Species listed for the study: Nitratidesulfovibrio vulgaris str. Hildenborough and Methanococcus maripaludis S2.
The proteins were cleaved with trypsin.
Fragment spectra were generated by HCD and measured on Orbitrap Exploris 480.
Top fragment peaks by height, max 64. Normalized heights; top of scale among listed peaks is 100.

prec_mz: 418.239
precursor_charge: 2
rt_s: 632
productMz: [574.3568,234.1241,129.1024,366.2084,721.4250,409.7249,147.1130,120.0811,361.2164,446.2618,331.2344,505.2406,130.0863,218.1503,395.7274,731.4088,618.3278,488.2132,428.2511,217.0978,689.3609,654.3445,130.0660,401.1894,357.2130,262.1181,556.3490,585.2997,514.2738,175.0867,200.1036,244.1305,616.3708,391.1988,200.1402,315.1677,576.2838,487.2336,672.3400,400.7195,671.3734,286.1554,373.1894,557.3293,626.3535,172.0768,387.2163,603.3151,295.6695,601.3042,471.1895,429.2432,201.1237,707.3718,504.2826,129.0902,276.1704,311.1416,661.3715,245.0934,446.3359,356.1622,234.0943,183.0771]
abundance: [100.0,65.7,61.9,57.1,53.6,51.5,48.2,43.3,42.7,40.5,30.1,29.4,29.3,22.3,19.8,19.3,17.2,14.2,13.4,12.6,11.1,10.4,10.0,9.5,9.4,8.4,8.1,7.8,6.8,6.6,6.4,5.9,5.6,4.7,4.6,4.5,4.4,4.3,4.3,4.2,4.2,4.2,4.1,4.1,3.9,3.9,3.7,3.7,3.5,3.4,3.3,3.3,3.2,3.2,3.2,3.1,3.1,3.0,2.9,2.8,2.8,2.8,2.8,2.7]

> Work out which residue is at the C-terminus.
Lysine, K.

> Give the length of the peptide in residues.
The peptide has 7 residues.

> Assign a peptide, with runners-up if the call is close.
1. NFKDIAK - 99%

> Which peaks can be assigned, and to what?
147.1130 -> y1 | 218.1503 -> y2 | 331.2344 -> y3 | 446.2618 -> y4 | 574.3568 -> y5 | 721.4250 -> y6 | 361.2164 -> y6(2+) | 262.1181 -> b2 | 505.2406 -> b4 | 618.3278 -> b5 | 689.3609 -> b6 | 129.1024 -> y1-18 | 130.0863 -> y1-17 | 200.1402 -> y2-18 | 201.1237 -> y2-17 | 428.2511 -> y4-18 | 556.3490 -> y5-18 | 557.3293 -> y5-17 | 245.0934 -> b2-17 | 373.1894 -> b3-17 | 487.2336 -> b4-18 | 488.2132 -> b4-17 | 601.3042 -> b5-17 | 672.3400 -> b6-17 | 234.1241 -> a2 | 661.3715 -> a6 | 409.7249 -> precursor-17(2+) | 244.1305 -> internal-KD | 276.1704 -> internal-FK | 357.2130 -> internal-KDI | 391.1988 -> internal-FKD | 504.2826 -> internal-FKDI | 120.0811 -> imm. F

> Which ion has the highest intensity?
m/z 574.3568 = y5; the last 5 residues (KDIAK), charge 1+.

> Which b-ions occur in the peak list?
b2, b4, b5 and b6.

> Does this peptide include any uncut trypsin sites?
Total missed: 1 (after K3).

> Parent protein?
Translation initiation factor 2 subunit beta (eif2b, Q6M0H3, Methanococcus maripaludis), residues 46 to 52.